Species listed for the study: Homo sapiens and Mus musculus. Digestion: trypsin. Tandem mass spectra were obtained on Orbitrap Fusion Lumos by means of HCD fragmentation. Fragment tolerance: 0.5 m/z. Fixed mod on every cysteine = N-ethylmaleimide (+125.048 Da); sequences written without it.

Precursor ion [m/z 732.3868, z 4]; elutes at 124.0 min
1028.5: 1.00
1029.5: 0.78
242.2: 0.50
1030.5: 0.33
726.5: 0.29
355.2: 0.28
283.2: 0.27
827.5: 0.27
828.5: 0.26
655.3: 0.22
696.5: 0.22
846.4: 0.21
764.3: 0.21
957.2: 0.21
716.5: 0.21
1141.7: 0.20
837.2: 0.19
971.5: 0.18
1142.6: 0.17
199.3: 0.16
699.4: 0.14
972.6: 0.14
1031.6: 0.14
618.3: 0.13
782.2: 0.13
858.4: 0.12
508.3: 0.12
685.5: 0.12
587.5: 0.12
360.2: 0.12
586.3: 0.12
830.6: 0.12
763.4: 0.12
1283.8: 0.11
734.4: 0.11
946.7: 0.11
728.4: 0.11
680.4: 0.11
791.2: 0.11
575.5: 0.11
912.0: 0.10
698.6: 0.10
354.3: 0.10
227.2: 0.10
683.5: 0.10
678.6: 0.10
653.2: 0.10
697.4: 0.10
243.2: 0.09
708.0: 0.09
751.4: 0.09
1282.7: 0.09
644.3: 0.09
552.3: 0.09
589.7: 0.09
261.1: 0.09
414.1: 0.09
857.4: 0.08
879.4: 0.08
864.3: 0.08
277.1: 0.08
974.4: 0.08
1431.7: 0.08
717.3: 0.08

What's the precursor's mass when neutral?
The neutral mass is 2925.518 Da, from (m/z − 1.00728) × 4.

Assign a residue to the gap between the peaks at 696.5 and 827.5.
The observed gap, 131.0, agrees with the residue mass of methionine (M), 131.0.

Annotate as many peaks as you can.
508.3 (y(4)), 655.3 (y(5)), 726.5 (y(6)), 857.4 (y(7)), 971.5 (y(9)), 1028.5 (y(10)), 1141.7 (y(11)), 858.4 (y(23)+++), 242.2 (b(2)), 355.2 (b(3)), 696.5 (b(6)), 827.5 (b(7)), 1282.7 (b(11)), 763.4 (b(13)++), 837.2 (b(14)++), 697.4 (b(6) 13C), 972.6 (y(9) 13C), 1029.5 (y(10) 13C), 1142.6 (y(11) 13C)

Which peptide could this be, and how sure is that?
IQLINNMLDKVNEM(ox)IIGGGMAFTFLK (99%)

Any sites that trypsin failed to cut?
The number of missed sites is 1: after K10.

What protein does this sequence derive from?
Phosphoglycerate kinase 1 (PGK1, P00558, Homo sapiens), residues 221 to 246 (shared; other genes: 1).

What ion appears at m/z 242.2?
The peak at m/z 242.2 is b(2): the first 2 residues (IQ), charge 1+.

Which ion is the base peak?
Ion: y(10). m/z: 1028.5. Corresponds to the last 10 residues (GGGMAFTFLK), charge 1+.